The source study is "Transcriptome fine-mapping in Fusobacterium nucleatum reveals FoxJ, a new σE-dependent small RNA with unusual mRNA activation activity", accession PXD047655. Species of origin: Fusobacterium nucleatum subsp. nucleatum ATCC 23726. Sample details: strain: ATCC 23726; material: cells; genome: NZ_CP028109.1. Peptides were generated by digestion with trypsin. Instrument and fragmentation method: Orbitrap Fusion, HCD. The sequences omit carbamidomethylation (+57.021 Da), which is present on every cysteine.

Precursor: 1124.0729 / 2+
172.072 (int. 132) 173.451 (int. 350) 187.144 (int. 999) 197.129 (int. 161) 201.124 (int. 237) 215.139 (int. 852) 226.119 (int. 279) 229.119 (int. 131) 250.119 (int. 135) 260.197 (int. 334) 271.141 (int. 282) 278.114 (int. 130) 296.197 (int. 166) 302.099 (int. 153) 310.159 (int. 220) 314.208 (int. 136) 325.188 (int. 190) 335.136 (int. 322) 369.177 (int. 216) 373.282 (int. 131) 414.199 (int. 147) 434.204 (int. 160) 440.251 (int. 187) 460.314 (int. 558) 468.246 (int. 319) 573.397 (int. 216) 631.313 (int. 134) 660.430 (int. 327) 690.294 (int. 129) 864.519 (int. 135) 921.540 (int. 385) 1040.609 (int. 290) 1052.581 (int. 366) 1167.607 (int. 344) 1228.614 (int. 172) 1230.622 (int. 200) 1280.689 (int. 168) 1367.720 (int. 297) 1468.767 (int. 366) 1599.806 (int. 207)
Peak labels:
- 172.07: internal GN
- 187.14: a2
- 197.13: b2-H2O
- 201.12: internal SL
- 215.14: b2
- 229.12: internal LD
- 250.12: internal NY-CO
- 260.20: y2
- 271.14: internal VGN
- 278.11: internal NY
- 296.20: b3-H2O
- 314.21: b3
- 335.14: internal GNY
- 373.28: y3
- 434.20: internal VGNY
- 460.31: y4
- 468.25: b5-NH3
- 573.40: y5
- 631.31: b6-NH3
- 660.43: y6
- 864.52: y8
- 921.54: y9
- 1052.58: y10
- 1167.61: y11
- 1280.69: y12
- 1367.72: y13
- 1468.77: y14
- 1599.81: y15
Putative peptide: TLVGNYMTSLDMGGFSISLLK (secure, 99%)
Elemental formula: C100H163N23O31S2
Theoretical neutral mass: 2246.1327 Da
Intensity explained: 76%
Protein: phosphoenolpyruvate--glycerone phosphotransferase (dhaK, D5RCT7)
Location: 290-310
Organism: Fusobacterium nucleatum
Observed mass: 2246.131 Da